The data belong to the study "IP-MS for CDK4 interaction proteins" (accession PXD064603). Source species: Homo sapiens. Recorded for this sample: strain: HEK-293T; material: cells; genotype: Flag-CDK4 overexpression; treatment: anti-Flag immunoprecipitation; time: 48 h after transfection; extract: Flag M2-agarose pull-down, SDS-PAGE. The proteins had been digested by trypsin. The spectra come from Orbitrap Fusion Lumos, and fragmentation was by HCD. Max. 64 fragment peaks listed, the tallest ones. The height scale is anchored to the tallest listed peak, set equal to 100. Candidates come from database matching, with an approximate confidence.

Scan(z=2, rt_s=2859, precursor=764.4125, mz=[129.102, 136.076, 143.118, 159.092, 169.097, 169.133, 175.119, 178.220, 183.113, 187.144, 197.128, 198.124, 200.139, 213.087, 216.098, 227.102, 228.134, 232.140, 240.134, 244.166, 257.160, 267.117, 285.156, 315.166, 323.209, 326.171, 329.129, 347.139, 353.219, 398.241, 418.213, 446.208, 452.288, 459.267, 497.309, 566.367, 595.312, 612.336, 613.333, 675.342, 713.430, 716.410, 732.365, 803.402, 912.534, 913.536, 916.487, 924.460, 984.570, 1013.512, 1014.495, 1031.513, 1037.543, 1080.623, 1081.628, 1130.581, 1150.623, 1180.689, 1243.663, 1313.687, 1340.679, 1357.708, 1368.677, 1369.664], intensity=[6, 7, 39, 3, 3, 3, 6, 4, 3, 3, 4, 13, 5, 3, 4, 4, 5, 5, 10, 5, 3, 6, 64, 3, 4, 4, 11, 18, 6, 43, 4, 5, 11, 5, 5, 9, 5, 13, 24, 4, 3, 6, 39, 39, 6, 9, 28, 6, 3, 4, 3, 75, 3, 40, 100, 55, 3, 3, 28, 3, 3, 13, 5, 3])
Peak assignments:
a1 143.118
y1 175.119
internal NL-28 200.139
internal AGS 216.098
internal NL 228.134
y2 232.140
a2 257.160
b2 285.156
b3 398.241
y4 459.267
b4 497.309
b5-17 595.312
b5 612.336
y12-18^2 613.333
y6 675.342
y7 732.365
y8 803.402
y9 916.487
y10-17 1014.495
y10 1031.513
y11 1130.581
y12 1243.663
y13-17 1340.679
y13 1357.708
Match: [+57.0215]-LNLVDLAGSENIGR, probability 85%
Mods: carbamidomethylation on the N-terminus; Formula: C64H110N20O23; Bond coverage: 11 of 13; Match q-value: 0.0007; Source protein: Kinesin-like protein KIF11 (KIF11, P52732); Location: 261-274; Observed mass: 1526.810 Da